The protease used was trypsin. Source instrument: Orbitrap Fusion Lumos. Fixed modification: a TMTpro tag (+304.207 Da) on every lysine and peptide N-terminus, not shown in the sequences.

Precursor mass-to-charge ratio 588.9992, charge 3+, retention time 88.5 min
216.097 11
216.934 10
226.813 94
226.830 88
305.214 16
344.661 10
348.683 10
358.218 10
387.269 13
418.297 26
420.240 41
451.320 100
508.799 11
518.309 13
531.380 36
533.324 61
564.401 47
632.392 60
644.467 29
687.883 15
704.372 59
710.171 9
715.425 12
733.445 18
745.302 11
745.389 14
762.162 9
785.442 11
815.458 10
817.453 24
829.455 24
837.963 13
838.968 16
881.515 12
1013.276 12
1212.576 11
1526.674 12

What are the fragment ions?
- y3 +IVR, 387.269
- y4 +M, 518.309
- y6 +DA, 704.372
- y7 +L, 817.453
- b1 +D, 420.240
- b2 +I, 533.324
- b3 +V, 632.392
- b4 +T, 733.445
- b4-H2O, 715.425
- tag ion, 305.214

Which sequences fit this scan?
DIVTNTLDAMIVR (confident, 99%)

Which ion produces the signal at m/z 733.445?
Identity of m/z 733.445: b4 - the first 4 residues (DIVT), charge 1+.